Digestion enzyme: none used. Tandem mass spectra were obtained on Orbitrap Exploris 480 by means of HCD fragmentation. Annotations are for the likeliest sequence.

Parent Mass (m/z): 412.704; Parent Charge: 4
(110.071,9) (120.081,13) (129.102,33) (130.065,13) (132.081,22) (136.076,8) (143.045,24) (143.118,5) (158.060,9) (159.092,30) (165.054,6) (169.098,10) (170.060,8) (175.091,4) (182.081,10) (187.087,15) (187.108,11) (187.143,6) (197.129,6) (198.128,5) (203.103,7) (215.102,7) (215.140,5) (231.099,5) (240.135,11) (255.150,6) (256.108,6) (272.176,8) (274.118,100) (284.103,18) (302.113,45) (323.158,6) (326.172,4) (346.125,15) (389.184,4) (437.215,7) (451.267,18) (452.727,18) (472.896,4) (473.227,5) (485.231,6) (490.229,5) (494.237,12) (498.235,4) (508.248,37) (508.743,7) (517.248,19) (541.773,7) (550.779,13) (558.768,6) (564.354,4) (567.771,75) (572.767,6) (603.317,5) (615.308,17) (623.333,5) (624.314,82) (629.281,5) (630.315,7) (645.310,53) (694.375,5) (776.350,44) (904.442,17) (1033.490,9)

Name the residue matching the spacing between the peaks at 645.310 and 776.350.
Taking the difference yields 131.040, in agreement with methionine (M), residue mass 131.040.

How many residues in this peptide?
13 residues long.

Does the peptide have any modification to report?
No.

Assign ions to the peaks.
437.215 [y3 +RDF] | 508.248 [y4 +A] | 645.310 [y5 +H] | 323.158 [y5^2] | 776.350 [y6 +M] | 904.442 [y7 +K] | 452.727 [y7^2] | 1033.490 [y8 +E] | 517.248 [y8^2] | 567.771 [y9^2 +T] | 624.314 [y10^2 +L] | 215.102 [b2 +VD] | 615.308 [b5 +WLT] | 558.768 [y9-H2O^2] | 187.108 [a2] | 187.143 [int(LT-CO)] | 197.129 [int(LT-H2O)] | 203.103 [int(TE-CO)] | 215.140 [int(LT)] | 231.099 [int(TE)] | 274.118 [int(DW-CO)] | 302.113 [int(DW)] | 389.184 [int(EKM)] | 110.071 [imm(H)] | 120.081 [imm(F)] | 159.092 [imm(W)]

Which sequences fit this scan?
VDWLTEKMHARDF
How sure: near certain
Close rivals: none in contention

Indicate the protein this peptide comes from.
Eukaryotic initiation factor 4A-I (EIF4A1, P60842, Homo sapiens), residues 285 to 297; number of other genes with the same peptide: 1.

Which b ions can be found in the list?
b2 and b5.

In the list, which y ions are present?
y3, y4, y5, y6, y7, y8, y9 and y10.